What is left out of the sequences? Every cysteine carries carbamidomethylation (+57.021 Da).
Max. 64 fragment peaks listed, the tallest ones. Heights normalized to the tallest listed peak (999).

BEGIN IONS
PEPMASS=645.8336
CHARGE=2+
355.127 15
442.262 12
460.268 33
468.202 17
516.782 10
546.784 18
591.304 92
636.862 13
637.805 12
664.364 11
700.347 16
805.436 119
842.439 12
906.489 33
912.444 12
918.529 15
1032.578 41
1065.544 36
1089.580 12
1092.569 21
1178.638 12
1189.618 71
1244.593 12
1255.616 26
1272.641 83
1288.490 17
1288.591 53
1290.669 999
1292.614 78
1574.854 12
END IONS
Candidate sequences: {"EENLK[hydroxyisobutyryl]MVWR": "very likely"}
Theoretical neutral mass: 1289.6438 Da
Intensity explained: 19%
Cleavages seen: 5 of 8
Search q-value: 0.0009
Species: Mus musculus
Measured neutral mass: 1289.653 Da
Order taken from the database: V7-R9
Fragment annotation: 355.127 b3-H2O, 460.268 y3, 468.202 b4-H2O, 516.782 y7(2+), 591.304 y4, 700.347 b5, 805.436 y5, 912.444 b7-H2O, 918.529 y6, 1032.578 y7

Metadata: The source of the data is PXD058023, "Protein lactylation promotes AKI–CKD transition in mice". Species sampled: Mus musculus. Conditions of this sample: material: kidney. The digest was prepared with trypsin. The measurements were made on timsTOF Pro. Where isotope peaks gave a fragment's charge, it was converted to its singly charged m/z.